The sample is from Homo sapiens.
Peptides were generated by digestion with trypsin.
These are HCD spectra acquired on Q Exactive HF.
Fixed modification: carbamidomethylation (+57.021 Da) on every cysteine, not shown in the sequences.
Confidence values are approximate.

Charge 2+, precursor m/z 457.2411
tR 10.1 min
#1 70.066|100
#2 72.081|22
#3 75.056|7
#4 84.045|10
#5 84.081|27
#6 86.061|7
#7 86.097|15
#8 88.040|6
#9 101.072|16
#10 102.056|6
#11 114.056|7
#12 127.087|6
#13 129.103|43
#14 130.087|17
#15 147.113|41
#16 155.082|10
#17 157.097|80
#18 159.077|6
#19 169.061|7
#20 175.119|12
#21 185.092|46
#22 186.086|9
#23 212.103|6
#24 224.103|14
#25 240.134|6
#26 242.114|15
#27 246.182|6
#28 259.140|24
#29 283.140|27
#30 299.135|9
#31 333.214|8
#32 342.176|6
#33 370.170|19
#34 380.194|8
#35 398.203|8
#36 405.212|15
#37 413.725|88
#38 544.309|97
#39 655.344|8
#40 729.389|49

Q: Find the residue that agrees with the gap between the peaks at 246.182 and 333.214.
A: The gap amounts to 87.032; the matching residue is serine (S) at residue mass 87.032.

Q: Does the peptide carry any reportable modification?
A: No.

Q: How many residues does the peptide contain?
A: The peptide is 9 residues long.

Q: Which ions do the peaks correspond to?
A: y1 at 147.113, y2 at 246.182, y3 at 333.214, y5 at 544.309, y7 at 729.389, y8^2 at 413.725, b2 at 185.092, b3 at 242.114, b4 at 370.170, y1-H2O at 129.103, y1-NH3 at 130.087, y6-NH3 at 655.344, y8-NH3^2 at 405.212, b3-H2O at 224.103, a2 at 157.097, a4 at 342.176, int. PG-CO at 127.087, int. PG at 155.082, int. GQ at 186.086, int. PN at 212.103, int. PGQ at 283.140, int. PNS at 299.135, int. PGQP at 380.194, int. PNSV at 398.203, imm(P) at 70.066, imm(V) at 72.081, imm(Q-NH3) at 84.045, imm(K-NH3) at 84.081, imm(Q) at 101.072

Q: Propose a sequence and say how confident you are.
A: SPGQPNSVK, firm, 99%

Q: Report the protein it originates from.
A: RNA-binding protein 25 (RBM25, P49756), residues 677 to 685.

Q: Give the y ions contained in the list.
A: y1, y2, y3, y5, y7 and y8.